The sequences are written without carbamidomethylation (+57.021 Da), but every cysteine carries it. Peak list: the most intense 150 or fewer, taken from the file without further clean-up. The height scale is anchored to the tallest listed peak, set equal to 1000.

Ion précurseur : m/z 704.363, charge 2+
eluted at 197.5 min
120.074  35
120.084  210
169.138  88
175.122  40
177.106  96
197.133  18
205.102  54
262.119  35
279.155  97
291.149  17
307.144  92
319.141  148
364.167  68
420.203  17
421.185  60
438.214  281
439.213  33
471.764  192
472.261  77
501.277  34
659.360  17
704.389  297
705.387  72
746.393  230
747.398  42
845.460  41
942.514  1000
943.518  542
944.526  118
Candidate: GFGGFPVSGQWLR (high)
Modified residues: none | Molecular formula: C67H94N18O16 | Calculated mass: 1406.7095 Da | Protein match: Probable malate:quinone oxidoreductase 1 (mqo1, Q88PU7) | Residues: 260-272 | Precursor neutral mass: 1406.711 Da
Interpreted peaks: y8 (942.514), y8 isotope (943.518), y6 (746.393), y8++ (471.764), b4 (319.141), y8 2nd isotope (944.526), y8++ isotope (472.261), y6 isotope (747.398), y7 (845.460), y1 (175.122), b3 (262.119), y5 (659.360)

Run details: In terms of species, the sample is from Pseudomonas putida KT2440. The sample: strain: PaW85 (KT2440 isogenic); material: whole cells; genotype: wild type; medium: M9 glucose + casamino acids; time: mid-log phase. Digestion of the proteins employed trypsin. Instrument of acquisition: LTQ Orbitrap XL.